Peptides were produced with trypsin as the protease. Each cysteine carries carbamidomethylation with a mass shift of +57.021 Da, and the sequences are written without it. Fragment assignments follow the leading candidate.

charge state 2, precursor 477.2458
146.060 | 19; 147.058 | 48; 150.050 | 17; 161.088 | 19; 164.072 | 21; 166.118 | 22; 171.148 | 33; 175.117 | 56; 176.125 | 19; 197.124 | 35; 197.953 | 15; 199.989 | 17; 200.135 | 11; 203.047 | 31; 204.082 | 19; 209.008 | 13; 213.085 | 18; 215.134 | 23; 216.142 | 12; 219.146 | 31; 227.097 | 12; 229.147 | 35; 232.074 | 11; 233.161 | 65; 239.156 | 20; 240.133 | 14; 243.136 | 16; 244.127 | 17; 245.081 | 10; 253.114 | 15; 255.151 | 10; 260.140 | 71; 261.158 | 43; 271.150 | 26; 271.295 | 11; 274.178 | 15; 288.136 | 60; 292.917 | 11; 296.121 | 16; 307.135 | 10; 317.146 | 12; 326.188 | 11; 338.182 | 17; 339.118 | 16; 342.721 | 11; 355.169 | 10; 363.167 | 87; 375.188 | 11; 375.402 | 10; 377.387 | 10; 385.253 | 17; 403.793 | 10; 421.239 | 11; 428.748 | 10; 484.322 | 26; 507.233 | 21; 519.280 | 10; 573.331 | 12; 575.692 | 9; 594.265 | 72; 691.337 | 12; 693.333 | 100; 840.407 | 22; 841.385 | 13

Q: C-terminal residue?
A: Residue: arginine (R).

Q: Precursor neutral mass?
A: It comes to 952.477 Da, via (m/z − 1.00728) × 2.

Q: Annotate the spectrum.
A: {"175.117": "y1 +R", "507.233": "y4 +SMN", "594.265": "y5 +S", "693.333": "y6 +V", "840.407": "y7 +F", "261.158": "b2 +IF", "271.150": "y2-H2O", "233.161": "a2"}

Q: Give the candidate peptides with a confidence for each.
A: IFVSSMNR (high, 99%)

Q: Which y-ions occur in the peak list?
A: y1, y4, y5, y6 and y7.